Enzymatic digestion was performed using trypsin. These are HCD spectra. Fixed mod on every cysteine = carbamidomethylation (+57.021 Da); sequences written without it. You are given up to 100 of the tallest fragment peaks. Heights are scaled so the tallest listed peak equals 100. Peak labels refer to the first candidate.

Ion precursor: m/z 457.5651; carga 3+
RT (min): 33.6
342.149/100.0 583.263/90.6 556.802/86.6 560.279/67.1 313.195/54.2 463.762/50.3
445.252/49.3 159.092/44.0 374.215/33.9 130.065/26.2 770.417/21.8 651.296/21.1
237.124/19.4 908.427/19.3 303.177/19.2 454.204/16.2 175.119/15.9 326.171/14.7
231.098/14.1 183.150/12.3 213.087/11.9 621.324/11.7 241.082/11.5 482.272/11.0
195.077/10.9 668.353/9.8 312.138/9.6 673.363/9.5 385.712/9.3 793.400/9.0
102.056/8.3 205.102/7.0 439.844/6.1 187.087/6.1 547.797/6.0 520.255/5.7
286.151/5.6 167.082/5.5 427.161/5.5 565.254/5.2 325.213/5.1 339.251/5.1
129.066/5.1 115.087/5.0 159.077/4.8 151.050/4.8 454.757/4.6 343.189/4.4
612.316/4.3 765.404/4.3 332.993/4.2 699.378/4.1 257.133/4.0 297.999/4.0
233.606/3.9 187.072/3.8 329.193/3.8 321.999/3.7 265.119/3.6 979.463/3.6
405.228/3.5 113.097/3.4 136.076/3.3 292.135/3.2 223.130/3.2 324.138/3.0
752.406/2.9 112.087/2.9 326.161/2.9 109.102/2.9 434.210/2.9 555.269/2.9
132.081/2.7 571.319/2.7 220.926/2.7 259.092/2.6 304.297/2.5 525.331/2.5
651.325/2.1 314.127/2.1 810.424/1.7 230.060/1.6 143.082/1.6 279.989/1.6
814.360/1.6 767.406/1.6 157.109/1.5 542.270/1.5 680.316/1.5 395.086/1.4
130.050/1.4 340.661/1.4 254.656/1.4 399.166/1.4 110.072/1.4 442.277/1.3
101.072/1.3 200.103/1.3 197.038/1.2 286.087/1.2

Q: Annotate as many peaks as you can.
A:
175.119 → y1
303.177 → y2
374.215 → y3
445.252 → y4
223.130 → y4++
560.279 → y5
673.363 → y6
770.417 → y7
385.712 → y7++
463.762 → y8++
556.802 → y9++
621.324 → y10++
259.092 → b2
157.109 → y1-H2O
286.151 → y2-NH3
542.270 → y5-H2O
752.406 → y7-H2O
454.757 → y8-H2O++
547.797 → y9-H2O++
612.316 → y10-H2O++
241.082 → b2-H2O
427.161 → b3-H2O
583.263 → b4-H2O
292.135 → b4-H2O++
680.316 → b5-H2O
340.661 → b5-H2O++
793.400 → b6-H2O
908.427 → b7-H2O
979.463 → b8-H2O
102.056 → a1
231.098 → a2
115.087 → int AA-CO
143.082 → int AA
159.077 → int DA-CO
187.072 → int DA
200.103 → int AQ
326.171 → int PLD
343.189 → int WR
482.272 → int RPLD
101.072 → imm(Q)
112.087 → imm(R-NH3)
159.092 → imm(W)

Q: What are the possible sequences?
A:
#1 EEWRPLDAAQR: 0.99

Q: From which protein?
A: Zinc finger protein 436 (ZNF436, Q9C0F3), residues 26 to 36.